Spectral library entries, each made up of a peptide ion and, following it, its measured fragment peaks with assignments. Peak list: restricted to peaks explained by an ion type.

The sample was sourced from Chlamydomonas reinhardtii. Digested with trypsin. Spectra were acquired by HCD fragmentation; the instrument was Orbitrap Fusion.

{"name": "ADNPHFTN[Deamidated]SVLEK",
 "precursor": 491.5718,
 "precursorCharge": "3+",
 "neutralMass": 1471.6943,
 "moz": [120.081,129.102,130.086,159.076,187.071,276.154,389.239,538.273,586.801,634.819,643.821,701.337,701.838,791.413,938.488],
 "rel": [27.7,33.3,24.0,37.6,29.3,19.7,23.7,100.0,55.1,21.7,27.8,47.7,49.7,42.7,48.8],
 "label": ["immonium F","y1-H2O","y1-NH3","a2","b2","y2","y3","y9^2","y10^2","y11-H2O^2","y11^2","y12^2","y12^2 13C","y7","y8"]}
Posterior probability: 95%

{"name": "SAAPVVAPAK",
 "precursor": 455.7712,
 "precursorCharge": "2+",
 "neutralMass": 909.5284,
 "moz": [129.102,130.086,131.082,147.113,159.076,201.123,230.113,296.196,315.202,341.218,367.234,376.737,386.239,485.307,535.325,584.375,681.430,752.467],
 "rel": [35.9,7.9,50.9,15.8,58.4,20.8,12.6,12.1,53.6,100.0,14.4,8.4,28.1,54.4,7.0,31.3,70.3,18.2],
 "label": ["y1-H2O","y1-NH3","a2","y1","b2","y2-NH3","b3","internal PVV","y3","y7^2","internal APVV","y8^2","y4","y5","internal PVVAPA","y6","y7","y8"]}
Posterior probability: 99%